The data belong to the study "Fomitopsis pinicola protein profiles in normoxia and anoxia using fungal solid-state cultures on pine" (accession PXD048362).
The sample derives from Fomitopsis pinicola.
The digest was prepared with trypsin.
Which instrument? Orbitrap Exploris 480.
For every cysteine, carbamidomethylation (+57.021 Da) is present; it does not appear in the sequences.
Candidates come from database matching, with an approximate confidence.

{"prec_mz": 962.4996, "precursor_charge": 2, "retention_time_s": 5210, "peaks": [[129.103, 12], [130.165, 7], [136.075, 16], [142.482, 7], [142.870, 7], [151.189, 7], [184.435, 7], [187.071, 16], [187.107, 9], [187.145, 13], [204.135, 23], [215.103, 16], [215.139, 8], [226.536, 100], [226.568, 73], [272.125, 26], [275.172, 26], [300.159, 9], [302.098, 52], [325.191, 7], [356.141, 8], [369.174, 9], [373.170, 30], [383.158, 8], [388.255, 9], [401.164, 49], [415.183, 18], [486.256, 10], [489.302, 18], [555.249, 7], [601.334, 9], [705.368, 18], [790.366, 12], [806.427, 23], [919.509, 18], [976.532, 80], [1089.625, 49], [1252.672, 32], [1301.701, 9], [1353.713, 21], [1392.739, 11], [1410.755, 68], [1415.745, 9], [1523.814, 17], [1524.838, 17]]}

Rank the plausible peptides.
VDGEIGTYLGLTSETLAGK
Certainty: 99%

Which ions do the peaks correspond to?
129.10: y1-H2O, 136.08: Y immonium, 187.07: internal-GE, 187.11: a2, 187.15: internal-LT-CO, 204.14: y2, 215.10: b2, 215.14: internal-LT, 272.13: b3, 275.17: y3, 302.10: internal-DGE, 373.17: a4, 383.16: b4-H2O, 388.26: y4, 401.16: b4, 415.18: internal-DGEI, 489.30: y5, 705.37: y7, 806.43: y8, 919.51: y9, 976.53: y10, 1089.63: y11, 1252.67: y12, 1353.71: y13, 1392.74: y14-H2O, 1410.76: y14, 1523.81: y15

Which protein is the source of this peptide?
3-hydroxyisobutyryl-CoA hydrolase (FOMPIDRAFT_126076, S8FBQ0, Fomitopsis schrenkii), residues 162 to 180.

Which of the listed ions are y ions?
y2, y3, y4, y5, y7, y8, y9, y10, y11, y12, y13, y14 and y15.

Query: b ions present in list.
b2, b3 and b4.

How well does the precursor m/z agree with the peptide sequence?
We calculate m/z 962.4991, so the error is +0.5 ppm.